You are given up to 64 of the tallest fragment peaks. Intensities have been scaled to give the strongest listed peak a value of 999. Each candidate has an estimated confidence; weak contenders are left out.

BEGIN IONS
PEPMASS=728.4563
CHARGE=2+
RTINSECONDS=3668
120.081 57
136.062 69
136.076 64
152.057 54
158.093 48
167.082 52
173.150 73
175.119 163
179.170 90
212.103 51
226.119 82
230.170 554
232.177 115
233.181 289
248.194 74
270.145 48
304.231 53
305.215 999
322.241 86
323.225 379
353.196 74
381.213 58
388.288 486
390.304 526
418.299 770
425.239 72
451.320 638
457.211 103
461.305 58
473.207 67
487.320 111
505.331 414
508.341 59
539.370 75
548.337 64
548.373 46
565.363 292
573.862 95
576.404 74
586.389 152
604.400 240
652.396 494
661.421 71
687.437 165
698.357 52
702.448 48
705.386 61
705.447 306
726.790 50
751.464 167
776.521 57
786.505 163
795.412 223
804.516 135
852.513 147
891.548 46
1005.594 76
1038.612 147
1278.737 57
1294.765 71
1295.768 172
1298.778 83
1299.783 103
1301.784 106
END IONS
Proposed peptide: [TMTpro]-ISVTVSNK[TMTpro] [confident]
PTMs: a TMTpro tag on the N-terminus and a TMTpro tag on K8
Molecular formula: C52[13C]14H116N12[15N]4O19
Calculated mass: 1454.8954 Da
Precursor error: +1.8 ppm
Share of listed intensity explained: 57%
Bond coverage: 7 of 7
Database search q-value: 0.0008
Neutral mass: 1454.898 Da
Marked peaks:
mz,ion
305.215,tag ion
418.299,b1
451.320,y1
390.304,a1
652.396,y3
505.331,b2
705.447,b4
565.363,y2
604.400,b3
751.464,y4
687.437,b4-H2O
786.505,b5-H2O
586.389,b3-H2O
852.513,y5
1038.612,y7
804.516,b5
487.320,b2-H2O
1005.594,b7
576.404,a3
548.337,y2-NH3
776.521,a5
891.548,b6

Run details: This sample is of Mus musculus origin. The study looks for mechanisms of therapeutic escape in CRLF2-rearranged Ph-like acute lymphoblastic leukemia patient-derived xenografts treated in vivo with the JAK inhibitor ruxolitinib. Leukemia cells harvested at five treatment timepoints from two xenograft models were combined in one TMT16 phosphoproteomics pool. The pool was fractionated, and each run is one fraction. Sample conditions: run type: fraction series; material: leukemia cells from xenograft; health: CRLF2-rearranged Ph-like B-cell acute lymphoblastic leukemia; treatment: ruxolitinib in vivo; extract: TiO2 phosphopeptide enrichment; mixed channels: ruxolitinib 0, 3, 7, 28, 56 days in two xenograft models; fraction: 18. Digestion was done with trypsin. Note that the data were acquired on Q Exactive HF with HCD fragmentation.